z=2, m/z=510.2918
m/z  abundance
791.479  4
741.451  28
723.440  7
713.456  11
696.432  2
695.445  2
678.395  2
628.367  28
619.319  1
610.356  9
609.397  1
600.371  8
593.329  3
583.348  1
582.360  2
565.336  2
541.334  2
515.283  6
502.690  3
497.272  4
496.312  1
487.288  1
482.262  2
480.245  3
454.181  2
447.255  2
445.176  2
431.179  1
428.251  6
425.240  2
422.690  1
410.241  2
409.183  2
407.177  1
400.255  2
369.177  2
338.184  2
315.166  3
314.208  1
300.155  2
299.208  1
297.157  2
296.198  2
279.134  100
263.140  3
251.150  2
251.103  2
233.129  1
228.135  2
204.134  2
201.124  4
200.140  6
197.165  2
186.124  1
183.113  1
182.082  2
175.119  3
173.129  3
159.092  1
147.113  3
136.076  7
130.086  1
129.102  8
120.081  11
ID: KGELSIIPY
P(correct): 99%
Elemental formula: C48H78N10O14
Monoisotopic mass: 1018.5699 Da
Precursor mass error: -0.8 ppm
Explained intensity: 71%
Protein match: Lysine--tRNA ligase (KARS1, Q15046)
Measured neutral mass: 1018.569 Da
Residues whose order the peaks leave open: K1-G2
Peak identities:
  279.13 y2
  741.45 b7
  628.37 b6
  713.46 a7
  610.36 b6-H2O
  600.37 a6
  136.08 Y immonium
  723.44 b7-H2O
  428.25 b4
  515.28 b5
  497.27 b5-H2O
  201.12 internal LS
  173.13 internal LS-CO
  315.17 b3
  400.26 a4
  182.08 y1
  300.16 internal GEL
  296.20 internal LSI-H2O
  297.16 b3-H2O
  410.24 b4-H2O
  314.21 internal LSI
  186.12 b2
  487.29 y4-H2O
  183.11 internal LS-H2O

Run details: Derived from Homo sapiens. The study characterises the protein content of stress granules in a neural human cell model carrying wild-type FUS or the ALS-linked FUS P525L mutant. Stress granules induced by arsenite were immunoprecipitated through GFP-tagged G3BP1, with beads-only controls, in triplicate. Sample details: material: stress granule immunoprecipitate; genotype: FUS wild type; treatment: anti-GFP pull-down (GFP-G3BP1); stress: sodium arsenite 0.5 mM. Digestion enzyme: trypsin. Instrument: Orbitrap Exploris 480, HCD.